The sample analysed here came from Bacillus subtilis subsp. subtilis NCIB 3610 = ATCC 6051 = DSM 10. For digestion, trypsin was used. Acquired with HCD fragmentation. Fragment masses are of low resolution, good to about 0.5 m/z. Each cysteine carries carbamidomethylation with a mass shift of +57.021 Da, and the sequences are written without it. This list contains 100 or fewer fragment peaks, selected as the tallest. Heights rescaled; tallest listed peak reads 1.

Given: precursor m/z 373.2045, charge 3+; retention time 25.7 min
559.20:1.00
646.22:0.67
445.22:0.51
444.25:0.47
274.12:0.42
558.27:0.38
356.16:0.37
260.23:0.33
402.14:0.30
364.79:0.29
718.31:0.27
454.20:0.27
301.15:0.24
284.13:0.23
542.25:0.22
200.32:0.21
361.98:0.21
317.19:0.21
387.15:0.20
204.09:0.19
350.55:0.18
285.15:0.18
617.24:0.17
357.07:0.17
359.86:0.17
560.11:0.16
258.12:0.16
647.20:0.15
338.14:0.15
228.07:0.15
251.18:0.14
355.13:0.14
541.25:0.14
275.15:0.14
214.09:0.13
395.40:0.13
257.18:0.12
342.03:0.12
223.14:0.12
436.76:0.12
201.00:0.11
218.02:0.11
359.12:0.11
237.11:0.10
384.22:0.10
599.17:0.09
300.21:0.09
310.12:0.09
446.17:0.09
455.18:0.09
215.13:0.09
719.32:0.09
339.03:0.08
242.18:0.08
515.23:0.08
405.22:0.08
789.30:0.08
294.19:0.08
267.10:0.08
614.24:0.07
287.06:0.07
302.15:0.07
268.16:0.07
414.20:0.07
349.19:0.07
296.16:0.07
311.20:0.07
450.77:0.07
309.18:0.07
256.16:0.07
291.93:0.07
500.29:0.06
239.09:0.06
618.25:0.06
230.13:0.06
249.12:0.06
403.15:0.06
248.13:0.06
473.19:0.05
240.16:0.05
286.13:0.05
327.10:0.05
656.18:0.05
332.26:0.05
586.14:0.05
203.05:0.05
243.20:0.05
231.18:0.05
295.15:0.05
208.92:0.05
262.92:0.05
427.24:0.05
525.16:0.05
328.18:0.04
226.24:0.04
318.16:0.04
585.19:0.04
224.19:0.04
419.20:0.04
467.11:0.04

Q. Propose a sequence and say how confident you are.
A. NITATYHIGK 99%

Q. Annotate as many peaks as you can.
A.
mz,ion
646.22,b6-H2O
718.31,y6
454.20,y4
301.15,a3
317.19,y3
204.09,y2
617.24,y5
359.86,y6++
647.20,b6-H2O isotope
228.07,b2
251.18,b5++
395.40,y7++
455.18,y4 isotope
719.32,y6 isotope
789.30,y7
309.18,y5++
618.25,y5 isotope

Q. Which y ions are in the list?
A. y2, y3, y4, y5, y6 and y7.